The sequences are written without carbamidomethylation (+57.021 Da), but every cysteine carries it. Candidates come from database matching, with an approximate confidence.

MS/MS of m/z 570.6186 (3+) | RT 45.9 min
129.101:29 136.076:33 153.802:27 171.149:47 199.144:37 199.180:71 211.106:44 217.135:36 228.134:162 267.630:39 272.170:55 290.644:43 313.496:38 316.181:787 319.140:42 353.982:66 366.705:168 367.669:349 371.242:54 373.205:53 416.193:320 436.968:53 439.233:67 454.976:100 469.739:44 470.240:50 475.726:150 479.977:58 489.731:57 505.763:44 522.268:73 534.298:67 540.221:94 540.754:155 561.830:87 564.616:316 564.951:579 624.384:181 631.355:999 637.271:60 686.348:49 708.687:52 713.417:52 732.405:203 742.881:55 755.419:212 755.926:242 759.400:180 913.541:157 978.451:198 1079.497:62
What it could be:
1. AEAHMPPPFTPYVPR 99%
Chemical formula: C80H116N20O20S; Calculated monoisotopic mass: 1708.8395 Da; Explained intensity: 63%; Bond coverage: 9 of 14; Protein: Mechanosensitive cation channel TMEM63A (TMEM63A, O94886); Location: 741-755; Species: Homo sapiens; Observed mass: 1708.834 Da; Stretches of unproven order: A1-M5, P14-R15
Fragment annotation: 631.355 (y5), 316.181 (y5 2+), 564.951 (parent-NH3 3+), 367.669 (b7 2+), 416.193 (b8 2+), 564.616 (parent-H2O 3+), 732.405 (y6), 978.451 (b9), 366.705 (y6 2+), 540.221 (b5), 439.233 (int. PPPF), 534.298 (y4), 1079.497 (b10), 637.271 (b6), 489.731 (b9 2+), 272.170 (y2), 371.242 (y3), 319.140 (b6 2+), 136.076 (immonium Y)

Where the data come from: The sample was sourced from Homo sapiens. Fragmentation technique: HCD.